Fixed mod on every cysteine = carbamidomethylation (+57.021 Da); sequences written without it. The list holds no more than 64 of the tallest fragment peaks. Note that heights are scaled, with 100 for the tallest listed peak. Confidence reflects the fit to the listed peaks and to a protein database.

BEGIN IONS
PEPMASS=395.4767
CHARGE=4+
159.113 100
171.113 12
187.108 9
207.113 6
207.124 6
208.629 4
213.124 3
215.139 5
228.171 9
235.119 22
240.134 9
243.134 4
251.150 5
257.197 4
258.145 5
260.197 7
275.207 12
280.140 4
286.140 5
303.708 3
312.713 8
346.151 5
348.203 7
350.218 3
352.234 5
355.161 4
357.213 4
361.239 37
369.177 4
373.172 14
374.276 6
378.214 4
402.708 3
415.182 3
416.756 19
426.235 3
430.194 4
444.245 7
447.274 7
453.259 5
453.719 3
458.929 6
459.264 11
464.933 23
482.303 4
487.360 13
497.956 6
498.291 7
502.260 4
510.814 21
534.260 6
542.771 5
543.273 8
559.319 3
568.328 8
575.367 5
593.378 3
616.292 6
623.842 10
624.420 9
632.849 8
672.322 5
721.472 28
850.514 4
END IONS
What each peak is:
275.207 y2
374.276 y3
487.360 y4
624.420 y5
312.713 y5(2+)
721.472 y6
361.239 y6(2+)
850.514 y7
482.303 y8(2+)
510.814 y9(2+)
568.328 y10(2+)
632.849 y11(2+)
464.933 y12(3+)
497.956 y13(3+)
187.108 b2
444.245 b4
280.140 b5(2+)
616.292 b6
257.197 y2-18
416.756 y7-18(2+)
559.319 y10-18(2+)
623.842 y11-18(2+)
426.235 b4-18
159.113 a2
171.113 int GL
207.124 int PH-28
215.139 int LE-28
228.171 int VK
235.119 int PH
240.134 int KE-18
243.134 int LE
251.150 int HL
258.145 int KE
286.140 int N[+0.9840]GL
348.203 int PHL
350.218 int HLV
355.161 int KEN[+0.9840]-18
357.213 int VKE
373.172 int KEN[+0.9840]
415.182 int EN[+0.9840]GL
430.194 int KEN[+0.9840]G
447.274 int PHLV
575.367 int PHLVK
498.291 y13(3+) isotope
Peptide call: SVKEN[+0.9840]GLEPHLVKK (0.99)
PTMs: deamidation on N5 | Elemental formula: C70H119N19O22 | Theoretical neutral mass: 1577.8777 Da | Mass error: -0.0 ppm | Bonds covered: 12 of 13 | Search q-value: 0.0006 | Protein match: Serine-protein kinase ATM (ATM, Q13315) | Location: 1179-1192 | Taxon: Homo sapiens | Measured neutral mass: 1577.878 Da | Order not fixed by the main ion series: none

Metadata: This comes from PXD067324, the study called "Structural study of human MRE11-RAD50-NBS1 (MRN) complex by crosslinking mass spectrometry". The sample was obtained from Homo sapiens. Proteolysis was carried out with trypsin. Tandem mass spectra were obtained on Orbitrap Exploris 480. The peak lists were processed by MaxQuant, which moves fragments of known charge to their 1+ m/z.